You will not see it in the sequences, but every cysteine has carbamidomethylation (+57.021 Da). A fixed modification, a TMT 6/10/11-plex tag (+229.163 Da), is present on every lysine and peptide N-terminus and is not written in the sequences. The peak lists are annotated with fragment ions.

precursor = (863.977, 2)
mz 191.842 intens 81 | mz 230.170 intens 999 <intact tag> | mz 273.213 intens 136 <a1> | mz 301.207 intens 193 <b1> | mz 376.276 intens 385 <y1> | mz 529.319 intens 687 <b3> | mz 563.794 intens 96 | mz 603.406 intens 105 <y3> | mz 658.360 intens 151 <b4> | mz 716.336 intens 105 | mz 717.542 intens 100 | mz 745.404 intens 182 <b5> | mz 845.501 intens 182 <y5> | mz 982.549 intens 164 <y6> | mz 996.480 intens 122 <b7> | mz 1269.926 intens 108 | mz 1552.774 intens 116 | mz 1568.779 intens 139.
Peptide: ALDESHNQNLK
Assignment confidence: very high, 99%
Modifications: only the fixed ones | Molecular formula: C68[13C]8H125N19[15N]2O24 | Calculated monoisotopic mass: 1725.9415 Da | Share of listed intensity explained: 82% | Protein's organism: Homo sapiens

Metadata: Organism of origin: Homo sapiens. Conditions of this sample: material: lysate mix of HEK293, K-562, HepG2 cells and placenta; method: kinobeads pull-down, TMT labelled. Enzymatic digestion was performed using trypsin.